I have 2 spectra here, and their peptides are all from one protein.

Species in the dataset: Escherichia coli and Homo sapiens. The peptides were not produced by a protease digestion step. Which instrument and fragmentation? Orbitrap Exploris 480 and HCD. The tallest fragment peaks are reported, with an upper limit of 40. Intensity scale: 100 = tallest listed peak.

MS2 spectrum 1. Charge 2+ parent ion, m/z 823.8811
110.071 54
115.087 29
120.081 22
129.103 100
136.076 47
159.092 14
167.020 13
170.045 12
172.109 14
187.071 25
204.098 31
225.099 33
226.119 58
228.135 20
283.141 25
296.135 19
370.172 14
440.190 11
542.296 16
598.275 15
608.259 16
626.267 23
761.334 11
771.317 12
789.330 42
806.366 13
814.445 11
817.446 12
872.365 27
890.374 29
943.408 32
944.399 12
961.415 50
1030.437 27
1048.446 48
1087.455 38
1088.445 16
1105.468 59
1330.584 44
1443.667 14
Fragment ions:
* 204.098 = y2
* 542.296 = y5
* 225.099 = b2
* 296.135 = b3
* 440.190 = b5
* 626.267 = b6
* 789.330 = b7
* 890.374 = b8
* 961.415 = b9
* 1048.446 = b10
* 1105.468 = b11
* 1330.584 = b13
* 1443.667 = b14
* 187.071 = y2-17
* 608.259 = b6-18
* 771.317 = b7-18
* 872.365 = b8-18
* 943.408 = b9-18
* 1030.437 = b10-18
* 1087.455 = b11-18
* 598.275 = a6
* 761.334 = a7
* 226.119 = internal PQ
* 228.135 = internal LN
* 283.141 = internal GPQ
* 370.172 = internal SGPQ
* 110.071 = imm(H)
* 136.076 = imm(Y)
* 159.092 = imm(W)
ID: SHAGSWYTASGPQLNA
Reliability: 99%

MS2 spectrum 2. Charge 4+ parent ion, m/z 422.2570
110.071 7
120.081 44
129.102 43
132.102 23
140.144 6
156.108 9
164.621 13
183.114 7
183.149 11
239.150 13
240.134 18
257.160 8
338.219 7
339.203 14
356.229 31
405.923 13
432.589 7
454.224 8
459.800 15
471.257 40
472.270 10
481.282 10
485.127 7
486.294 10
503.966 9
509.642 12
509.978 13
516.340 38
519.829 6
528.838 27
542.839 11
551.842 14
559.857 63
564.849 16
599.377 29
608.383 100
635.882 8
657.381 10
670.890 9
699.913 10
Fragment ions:
* 132.102 = y1
* 459.800 = y7^2+
* 516.340 = y8^2+
* 559.857 = y9^2+
* 608.383 = y10^2+
* 405.923 = y10^3+
* 257.160 = b2
* 356.229 = b3
* 471.257 = b4
* 481.282 = b12^3+
* 599.377 = y10-18^2+
* 657.381 = y11-17^2+
* 239.150 = b2-18
* 240.134 = b2-17
* 120.081 = b2-18^2+
* 338.219 = b3-18
* 339.203 = b3-17
ID: KQVDPSITRRIFIL
Reliability: 99%

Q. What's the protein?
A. Protein MEMO1 (MEMO1, Q9Y316, Homo sapiens).

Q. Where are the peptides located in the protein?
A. SHAGSWYTASGPQLNA (11-26), KQVDPSITRRIFIL (64-77).

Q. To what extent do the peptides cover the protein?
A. Coverage: 30 of 297 residues, 10%.